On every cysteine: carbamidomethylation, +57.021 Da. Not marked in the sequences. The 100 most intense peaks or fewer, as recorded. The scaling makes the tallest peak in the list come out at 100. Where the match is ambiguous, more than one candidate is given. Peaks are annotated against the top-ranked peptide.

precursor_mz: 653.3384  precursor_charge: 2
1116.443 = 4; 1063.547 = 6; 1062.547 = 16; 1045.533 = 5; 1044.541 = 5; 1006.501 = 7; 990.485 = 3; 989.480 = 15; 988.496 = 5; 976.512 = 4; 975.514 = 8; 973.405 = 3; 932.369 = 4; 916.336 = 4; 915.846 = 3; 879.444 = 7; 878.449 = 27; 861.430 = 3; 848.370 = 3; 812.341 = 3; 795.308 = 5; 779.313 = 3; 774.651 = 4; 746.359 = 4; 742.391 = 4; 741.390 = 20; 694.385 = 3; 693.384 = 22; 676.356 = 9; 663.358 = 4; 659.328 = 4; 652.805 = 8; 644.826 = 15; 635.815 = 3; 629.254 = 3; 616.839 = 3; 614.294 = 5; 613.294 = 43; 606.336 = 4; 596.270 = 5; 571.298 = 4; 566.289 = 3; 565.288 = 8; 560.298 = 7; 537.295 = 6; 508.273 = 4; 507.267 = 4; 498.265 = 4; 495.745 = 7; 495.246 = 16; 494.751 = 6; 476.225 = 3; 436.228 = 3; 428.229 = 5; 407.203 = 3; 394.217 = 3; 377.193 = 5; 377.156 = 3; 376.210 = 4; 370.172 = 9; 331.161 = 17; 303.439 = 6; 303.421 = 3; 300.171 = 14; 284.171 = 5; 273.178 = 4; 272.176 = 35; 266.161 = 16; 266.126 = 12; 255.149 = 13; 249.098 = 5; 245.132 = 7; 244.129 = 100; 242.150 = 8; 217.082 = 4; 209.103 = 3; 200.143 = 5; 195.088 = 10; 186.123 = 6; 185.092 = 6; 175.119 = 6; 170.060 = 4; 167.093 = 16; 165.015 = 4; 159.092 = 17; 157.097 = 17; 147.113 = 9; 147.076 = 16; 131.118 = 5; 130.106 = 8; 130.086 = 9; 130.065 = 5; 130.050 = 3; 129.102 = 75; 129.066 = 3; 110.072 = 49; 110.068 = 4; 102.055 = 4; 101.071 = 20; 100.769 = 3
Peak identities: 147.076 y1, 244.129 y2, 331.161 y3, 613.294 y6, 741.390 y7, 878.449 y8, 1006.501 y9, 560.298 y10++, 300.171 b2, 428.229 b3, 565.288 b4, 693.384 b5, 975.514 b8, 1062.547 b9, 129.066 y1-H2O, 130.050 y1-NH3, 596.270 y6-NH3, 988.496 y9-H2O, 989.480 y9-NH3, 494.751 y9-H2O++, 495.246 y9-NH3++, 676.356 b5-NH3, 1044.541 b9-H2O, 571.298 b10-H2O++, 272.176 a2, 537.295 a4, 644.826 prec-NH3++, 157.097 internal SP-CO, 185.092 internal SP, 242.150 internal LQ, 266.126 internal QH, 266.161 internal HK, 370.172 internal PGQS, 394.217 internal QHK, 101.071 immonium Q, 110.072 immonium H, 159.092 immonium W, 245.132 y2 iso1, 273.178 a2 iso1, 495.745 y9-NH3++ iso1, 566.289 b4 iso1, 614.294 y6 iso1, 694.385 b5 iso1, 742.391 y7 iso1, 976.512 b8 iso1, 990.485 y9-NH3 iso1, 1063.547 b9 iso1
Proposed sequence: WLQHKPGQSPQ
Certainty: high
Modified residues: none
Precursor mass error: -0.2 ppm
Explained intensity: 66%
Bonds covered: 8 of 10
Measured neutral mass: 1304.662 Da
Order taken from the database: P6-Q8

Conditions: The protease here was trypsin. The spectra were recorded on Q Exactive HF-X.